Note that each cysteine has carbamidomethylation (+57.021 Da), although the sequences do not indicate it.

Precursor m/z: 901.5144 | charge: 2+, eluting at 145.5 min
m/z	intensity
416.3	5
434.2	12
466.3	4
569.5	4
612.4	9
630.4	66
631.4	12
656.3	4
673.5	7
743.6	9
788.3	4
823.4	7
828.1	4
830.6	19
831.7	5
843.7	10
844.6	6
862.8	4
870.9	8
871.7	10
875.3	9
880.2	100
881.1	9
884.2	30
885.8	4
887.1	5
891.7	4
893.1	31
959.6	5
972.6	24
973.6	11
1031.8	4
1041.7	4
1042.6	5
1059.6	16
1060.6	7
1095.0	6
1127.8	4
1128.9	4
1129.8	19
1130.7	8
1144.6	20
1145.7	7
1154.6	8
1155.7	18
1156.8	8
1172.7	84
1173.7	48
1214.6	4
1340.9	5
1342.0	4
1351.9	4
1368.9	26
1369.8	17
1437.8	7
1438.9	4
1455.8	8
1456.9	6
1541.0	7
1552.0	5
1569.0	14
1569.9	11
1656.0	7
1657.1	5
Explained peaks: y4+ 434.2; y6+ 630.4; y7+ 743.6; y8+ 830.6; y9+ 959.6; y11+ 1129.8; b5+ 673.5; b7+ 843.7; b8+ 972.6; b9+ 1059.6; b10+ 1172.7; b12+ 1368.9; b13+ 1455.8; b14+ 1569.0; b15+ 1656.0; y4-H2O+ 416.3; b5-NH3+ 656.3; b9-H2O+ 1041.7; b9-NH3+ 1042.6; b10-NH3+ 1155.7; b12-NH3+ 1351.9; b13-H2O+ 1437.8; b14-NH3+ 1552.0; a12+ 1340.9; a14+ 1541.0; y6+ iso1 631.4; y8+ iso1 831.7; b7+ iso1 844.6; b8+ iso1 973.6; b9+ iso1 1060.6; y11+ iso1 1130.7; b10-NH3+ iso1 1156.8; b10+ iso1 1173.7; b12+ iso1 1369.8; b13+ iso1 1456.9; b14+ iso1 1569.9; b15+ iso1 1657.1
Likeliest peptide: [+43.0058]-NVFLRGLESLPVSLSK
Chance of being right: 70%
Precursor neutral mass: 1801.014 Da

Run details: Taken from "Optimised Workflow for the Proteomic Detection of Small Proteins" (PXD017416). organism=Bacillus subtilis subsp. subtilis str. 168. Sample details: strain: 168 trp+; material: cells; extract: Lys-C digest; method: LTQ Orbitrap Elite, CID. Frag. method: CID. Fragment tolerance: 0.5 m/z.